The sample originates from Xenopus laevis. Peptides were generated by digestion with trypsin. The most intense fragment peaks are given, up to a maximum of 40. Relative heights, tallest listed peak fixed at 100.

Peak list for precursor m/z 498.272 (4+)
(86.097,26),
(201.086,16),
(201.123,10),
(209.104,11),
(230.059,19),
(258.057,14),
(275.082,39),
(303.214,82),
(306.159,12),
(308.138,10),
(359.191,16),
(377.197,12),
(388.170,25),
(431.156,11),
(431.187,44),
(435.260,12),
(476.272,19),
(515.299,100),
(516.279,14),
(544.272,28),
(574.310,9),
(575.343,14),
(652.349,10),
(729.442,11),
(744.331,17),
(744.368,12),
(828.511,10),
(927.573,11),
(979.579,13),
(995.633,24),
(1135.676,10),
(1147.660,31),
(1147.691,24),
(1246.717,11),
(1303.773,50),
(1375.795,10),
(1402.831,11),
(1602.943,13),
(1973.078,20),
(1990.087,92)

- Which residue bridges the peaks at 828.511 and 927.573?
  Measured gap 99.062 versus residue mass 99.068: a match to valine (V).

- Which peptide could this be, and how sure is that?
  C(cam)NLAEVPAHAVVTLPDKR
Probability: 99%
Could also be: none in contention

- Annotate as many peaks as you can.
  303.214,y2
515.299,y4
729.442,y6
828.511,y7
927.573,y8
1135.676,y10
1303.773,y12
435.260,y12+++
1402.831,y13
1602.943,y15
275.082,b2
388.170,b3
258.057,b2-NH3
1990.087,precursor
201.086,AE internal
201.123,VT internal
209.104,AH internal
306.159,PAH internal
377.197,PAHA internal
476.272,PAHAV internal
575.343,PAHAVV internal
86.097,imm L/I